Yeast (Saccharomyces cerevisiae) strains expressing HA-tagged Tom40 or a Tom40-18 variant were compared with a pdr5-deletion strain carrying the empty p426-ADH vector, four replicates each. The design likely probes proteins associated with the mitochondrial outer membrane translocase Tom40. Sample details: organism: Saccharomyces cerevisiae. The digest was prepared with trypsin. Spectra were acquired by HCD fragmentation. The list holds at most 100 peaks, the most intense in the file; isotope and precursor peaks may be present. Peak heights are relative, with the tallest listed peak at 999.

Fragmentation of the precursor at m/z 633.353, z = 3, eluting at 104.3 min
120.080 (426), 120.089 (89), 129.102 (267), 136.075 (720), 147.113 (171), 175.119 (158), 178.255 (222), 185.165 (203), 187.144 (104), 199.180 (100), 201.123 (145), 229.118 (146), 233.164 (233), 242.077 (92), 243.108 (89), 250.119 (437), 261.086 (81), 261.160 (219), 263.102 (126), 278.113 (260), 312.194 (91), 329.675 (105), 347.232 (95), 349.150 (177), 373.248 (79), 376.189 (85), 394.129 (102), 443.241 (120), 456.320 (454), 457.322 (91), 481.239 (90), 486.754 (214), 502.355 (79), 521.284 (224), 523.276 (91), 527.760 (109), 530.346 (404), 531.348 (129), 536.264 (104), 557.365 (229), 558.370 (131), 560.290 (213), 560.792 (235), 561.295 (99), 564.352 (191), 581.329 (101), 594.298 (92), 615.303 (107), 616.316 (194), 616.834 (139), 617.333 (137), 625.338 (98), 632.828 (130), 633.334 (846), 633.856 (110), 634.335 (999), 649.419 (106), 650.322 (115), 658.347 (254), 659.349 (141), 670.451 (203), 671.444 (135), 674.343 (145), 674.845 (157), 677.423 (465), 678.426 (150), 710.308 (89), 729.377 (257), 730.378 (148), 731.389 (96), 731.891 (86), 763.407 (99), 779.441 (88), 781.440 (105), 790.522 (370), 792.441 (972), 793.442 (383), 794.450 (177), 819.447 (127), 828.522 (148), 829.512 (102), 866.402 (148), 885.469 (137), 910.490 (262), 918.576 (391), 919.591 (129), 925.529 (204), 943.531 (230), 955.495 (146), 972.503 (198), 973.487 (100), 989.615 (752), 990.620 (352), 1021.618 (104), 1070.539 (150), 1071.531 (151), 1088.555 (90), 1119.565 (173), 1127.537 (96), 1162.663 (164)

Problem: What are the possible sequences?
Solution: RLFLFDYDGTLTPIVK
Conf.: very high, 99%
Runners-up: none

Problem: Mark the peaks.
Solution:
m/z 147.11: y1+
m/z 456.32: y4+
m/z 557.37: y5+
m/z 670.45: y6+
m/z 828.52: y8+
m/z 943.53: y9+
m/z 530.35: b4+
m/z 677.42: b5+
m/z 792.44: b6+
m/z 955.50: b7+
m/z 1070.54: b8+
m/z 1127.54: b9+
m/z 129.10: y1-H2O+
m/z 925.53: y9-H2O+
m/z 649.42: a5+
m/z 312.19: int(LTP)
m/z 376.19: int(LFD)
m/z 120.08: imm(F)
m/z 136.08: imm(Y)
m/z 457.32: y4+ M+1
m/z 531.35: b4+ M+1
m/z 558.37: y5+ M+1
m/z 678.43: b5+ M+1
m/z 793.44: b6+ M+1
m/z 794.45: b6+ M+2
Probable second peptide in the scan: LKDNHATYQLDLFSGVAHGFAAR [z=4] - y1+ 175.12, y5+ 521.28, y6+ 658.35, y7+ 729.38, y9+ 885.47, y10+ 972.50, y11+ 1119.57